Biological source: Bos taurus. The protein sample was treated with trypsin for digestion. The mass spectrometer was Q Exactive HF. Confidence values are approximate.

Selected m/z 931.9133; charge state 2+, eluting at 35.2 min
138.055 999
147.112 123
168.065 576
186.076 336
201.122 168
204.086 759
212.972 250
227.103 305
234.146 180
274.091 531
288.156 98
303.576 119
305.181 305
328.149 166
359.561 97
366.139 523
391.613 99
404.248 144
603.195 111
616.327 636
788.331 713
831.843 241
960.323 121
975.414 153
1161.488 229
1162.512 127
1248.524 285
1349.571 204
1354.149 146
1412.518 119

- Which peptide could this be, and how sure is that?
  SLSPETSGEDEDPDVASK
Confidence in the match: near certain, 99%
Lower-ranked matches: none

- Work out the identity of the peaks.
  - y15^2, 788.331
- y6, 616.327
- y3, 305.181
- y12, 1248.524
- y16^2, 831.843
- y11, 1161.488
- y13, 1349.571
- y2, 234.146
- b2, 201.122
- internal PET, 328.149
- y9, 975.414
- y4, 404.248
- y1, 147.112
- b3, 288.156

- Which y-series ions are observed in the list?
  y1, y2, y3, y4, y6, y9, y11, y12, y13, y15 and y16.

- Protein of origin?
  Huntingtin (HTT, E1B8E7), residues 1858 to 1875.

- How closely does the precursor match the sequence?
  Theoretical m/z = 931.9105, thus error = +3.0 ppm.